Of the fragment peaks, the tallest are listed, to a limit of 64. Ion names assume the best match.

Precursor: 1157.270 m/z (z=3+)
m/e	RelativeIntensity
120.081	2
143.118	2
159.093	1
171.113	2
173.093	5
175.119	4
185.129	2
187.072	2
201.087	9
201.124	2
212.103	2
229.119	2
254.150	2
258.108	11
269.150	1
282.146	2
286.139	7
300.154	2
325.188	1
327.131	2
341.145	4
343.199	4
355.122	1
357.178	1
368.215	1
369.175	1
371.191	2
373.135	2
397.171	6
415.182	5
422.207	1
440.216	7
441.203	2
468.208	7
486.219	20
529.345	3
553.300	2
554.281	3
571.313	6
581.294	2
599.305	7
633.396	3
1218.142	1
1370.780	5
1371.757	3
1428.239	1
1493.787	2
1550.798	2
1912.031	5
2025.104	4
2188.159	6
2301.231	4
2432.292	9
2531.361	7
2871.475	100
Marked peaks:
ion	m/z
y1 +R	175.119
y5	529.345
y12	1370.780
y17	1912.031
y18 +I	2025.104
y19 +Y	2188.159
y20 +L	2301.231
y21 +M	2432.292
y22 +V	2531.361
y25 +PNE	2871.475
b2 +AE	201.087
b3 +G	258.108
b4 +L	371.191
b5 +D	486.219
b6 +I	599.305
b5-H2O	468.208
b6-H2O	581.294
a2	173.093
a4	343.199
internal-GL-CO	143.118
internal-GL	171.113
internal-IA	185.129
internal-EG	187.072
internal-LD-CO	201.124
internal-PN	212.103
internal-LD	229.119
internal-EGL-H2O	282.146
internal-GLD	286.139
internal-EGL	300.154
internal-IPN	325.188
internal-PNE	341.145
internal-QID	357.178
internal-EGLD	415.182
internal-DIPN	440.216
Best candidate: AEGLDIPNEVMLYIANQIDSNIRELEGALIR [0.90]
Elemental formula: C151H249N41O50S
Intensity explained: 85%
Cleavages seen: 14 of 30
Taxon: Bacillus subtilis
Measured neutral mass: 3468.788 Da
Stretches of unproven order: A1-E2, P7-E9, A15-D19, S20-E26, G27-I30

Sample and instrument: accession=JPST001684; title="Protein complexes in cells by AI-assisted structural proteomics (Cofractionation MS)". Sample: Bacillus subtilis subsp. subtilis str. 168. Sample details: strain: 168. Peptides were generated by digestion with trypsin. Instrument for these spectra: Q Exactive.